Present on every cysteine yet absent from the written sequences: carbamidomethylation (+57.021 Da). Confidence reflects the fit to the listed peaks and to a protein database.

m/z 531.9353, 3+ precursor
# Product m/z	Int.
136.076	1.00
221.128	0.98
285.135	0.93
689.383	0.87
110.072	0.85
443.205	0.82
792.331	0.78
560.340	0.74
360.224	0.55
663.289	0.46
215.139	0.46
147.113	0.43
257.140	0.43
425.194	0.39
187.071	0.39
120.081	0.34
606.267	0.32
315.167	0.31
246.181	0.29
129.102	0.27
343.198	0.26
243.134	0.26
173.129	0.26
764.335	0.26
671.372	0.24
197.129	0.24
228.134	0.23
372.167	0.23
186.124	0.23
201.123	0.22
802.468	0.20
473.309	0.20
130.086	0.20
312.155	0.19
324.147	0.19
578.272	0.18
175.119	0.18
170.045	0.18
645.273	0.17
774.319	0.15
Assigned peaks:
147.11	y1
246.18	y2
360.22	y3
473.31	y4
560.34	y5
689.38	y6
802.47	y7
285.14	b2
372.17	b3
443.21	b4
606.27	b5
663.29	b6
792.33	b7
129.10	y1-H2O
130.09	y1-NH3
343.20	y3-NH3
671.37	y6-H2O
425.19	b4-H2O
645.27	b6-H2O
774.32	b7-H2O
257.14	a2
578.27	a5
764.34	a7
173.13	int SI-CO
187.07	int GE
201.12	int SI
215.14	int EI-CO
228.13	int IN
243.13	int EI
315.17	int SIN
110.07	immonium H
120.08	immonium F
136.08	immonium Y
Candidate: HFSAYGEIESINVK (high)
Mods: none
Molecular formula: C72H108N18O23
Precursor error: +0.4 ppm
Intensity explained: 86%
Cleavages seen: 12 of 13
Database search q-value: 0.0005
Neutral mass: 1592.784 Da
Order not fixed by the main ion series: H1-F2

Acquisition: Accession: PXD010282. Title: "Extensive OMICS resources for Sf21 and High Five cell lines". Species in the dataset: Spodoptera frugiperda and Trichoplusia ni. Sample conditions: strain: Sf21; material: cells; extract: tryptic peptides, high pH reversed-phase prefractionated; method: MaxQuant Andromeda peak list, HCD FTMS. Proteins were digested with trypsin. Fragment peaks have been charge-reduced to 1+ wherever their charge could be determined.